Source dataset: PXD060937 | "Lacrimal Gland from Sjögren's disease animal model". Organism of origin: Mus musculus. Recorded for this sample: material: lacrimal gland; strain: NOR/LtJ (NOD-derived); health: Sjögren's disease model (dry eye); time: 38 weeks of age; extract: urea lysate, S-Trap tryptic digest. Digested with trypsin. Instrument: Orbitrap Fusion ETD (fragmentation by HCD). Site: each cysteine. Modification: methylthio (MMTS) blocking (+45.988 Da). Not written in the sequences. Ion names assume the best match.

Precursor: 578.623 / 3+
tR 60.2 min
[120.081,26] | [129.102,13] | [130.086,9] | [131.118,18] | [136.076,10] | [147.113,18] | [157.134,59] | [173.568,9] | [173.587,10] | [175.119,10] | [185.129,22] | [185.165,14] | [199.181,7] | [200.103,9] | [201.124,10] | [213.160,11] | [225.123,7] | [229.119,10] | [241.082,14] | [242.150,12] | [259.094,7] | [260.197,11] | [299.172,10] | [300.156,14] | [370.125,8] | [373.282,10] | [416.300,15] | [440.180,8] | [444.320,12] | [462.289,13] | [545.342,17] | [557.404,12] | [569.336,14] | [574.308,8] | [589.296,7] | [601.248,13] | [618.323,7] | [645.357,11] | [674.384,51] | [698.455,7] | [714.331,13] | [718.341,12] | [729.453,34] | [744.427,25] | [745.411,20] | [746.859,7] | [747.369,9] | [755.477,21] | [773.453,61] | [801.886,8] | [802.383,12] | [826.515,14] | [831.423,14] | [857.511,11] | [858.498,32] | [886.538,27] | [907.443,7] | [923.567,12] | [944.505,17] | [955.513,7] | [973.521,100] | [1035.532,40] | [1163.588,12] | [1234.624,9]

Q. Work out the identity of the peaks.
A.
| m/z | ion |
|---|---|
| 147.11 | y1 +K |
| 416.30 | y3 +LR |
| 545.34 | y4 +E |
| 674.38 | y5 +E |
| 773.45 | y6 +V |
| 886.54 | y7 +L |
| 1035.53 | y8 +C |
| 1163.59 | y9 +Q |
| 1234.62 | y10 +A |
| 746.86 | y12^2 +EE |
| 242.15 | b2 +IQ |
| 129.10 | y1-H2O |
| 130.09 | y1-NH3 |
| 801.89 | y13-H2O^2 |
| 802.38 | y13-NH3^2 |
| 225.12 | b2-NH3 |

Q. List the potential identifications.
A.
1. IQEEAQCLVEELRK | near certain
Another precursor seems to contribute: ALDEGDIALLK [z=2] - b2 185.13, y2 260.20, b3 300.16, y3 373.28, y4 444.32, y5 557.40, b6 601.25, b7 714.33, y7 729.45, y8 858.50, y9 973.52